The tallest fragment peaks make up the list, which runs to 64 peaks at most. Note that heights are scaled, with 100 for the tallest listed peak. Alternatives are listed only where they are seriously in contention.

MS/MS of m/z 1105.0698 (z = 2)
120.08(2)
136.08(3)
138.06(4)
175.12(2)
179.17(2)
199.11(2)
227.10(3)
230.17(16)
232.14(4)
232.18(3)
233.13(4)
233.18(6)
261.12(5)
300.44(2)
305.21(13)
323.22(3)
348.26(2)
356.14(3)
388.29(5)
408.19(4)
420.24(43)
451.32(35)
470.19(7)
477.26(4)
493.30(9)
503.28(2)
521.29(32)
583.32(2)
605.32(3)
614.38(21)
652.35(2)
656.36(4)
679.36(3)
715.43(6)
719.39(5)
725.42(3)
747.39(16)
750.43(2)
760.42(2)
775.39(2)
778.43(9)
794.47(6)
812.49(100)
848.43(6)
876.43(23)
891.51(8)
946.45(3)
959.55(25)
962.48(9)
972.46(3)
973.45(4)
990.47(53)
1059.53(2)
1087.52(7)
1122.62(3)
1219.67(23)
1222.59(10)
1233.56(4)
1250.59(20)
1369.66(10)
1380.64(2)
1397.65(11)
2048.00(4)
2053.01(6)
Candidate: [TMTpro]-DTPEENPYFPTYK[TMTpro] (99%)
PTMs: a TMTpro tag on the N-terminus and a TMTpro tag on K13 | Molecular formula: C90[13C]14H151N17[15N]4O31 | Theoretical neutral mass: 2208.1236 Da | Mass error: +0.7 ppm | Explained intensity: 83% | From protein: Sorbin and SH3 domain-containing protein 1 (SORBS1, Q9BX66) | Residues: 408-420 | Protein's organism: Homo sapiens | Measured neutral mass: 2208.125 Da | Residues whose order the peaks leave open: P3-E4
Fragment assignments: [(120.08, "imm F"), (136.08, "imm Y"), (199.11, "int(TP)"), (227.10, "int(PE)"), (233.13, "int(PY-CO)"), (261.12, "int(PY)"), (305.21, "cleaved tag"), (356.14, "int(PEE)"), (408.19, "int(PYF)"), (420.24, "b1"), (451.32, "y1"), (470.19, "int(PEEN)"), (493.30, "a2"), (503.28, "b2-H2O"), (521.29, "b2"), (614.38, "y2"), (715.43, "y3"), (719.39, "a4"), (747.39, "b4"), (794.47, "y4-H2O"), (812.49, "y4"), (848.43, "a5"), (876.43, "b5"), (959.55, "y5"), (962.48, "a6"), (972.46, "b6-H2O"), (973.45, "b6-NH3"), (990.47, "b6"), (1059.53, "a7"), (1087.52, "b7"), (1122.62, "y6"), (1219.67, "y7"), (1222.59, "a8"), (1233.56, "b8-NH3"), (1250.59, "b8"), (1369.66, "a9"), (1380.64, "b9-NH3"), (1397.65, "b9")]

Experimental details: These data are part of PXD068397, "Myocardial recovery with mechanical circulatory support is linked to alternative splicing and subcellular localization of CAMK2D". Sample source (organism): Homo sapiens. Heart tissue reduced/alkylated (TCEP, chloroacetamide), SP3 Lys-C/trypsin digestion, TiO2 then Fe-NTA phosphopeptide enrichment, TMTpro labelling, high-pH reversed-phase fractionation into 12 fractions, nanoLC C18 on Q Exactive HF-X, DDA top15 HCD. Proteolysis was carried out with trypsin. Spectra were acquired on Q Exactive HF-X. The software merged each recognised isotope cluster into one peak at charge 1.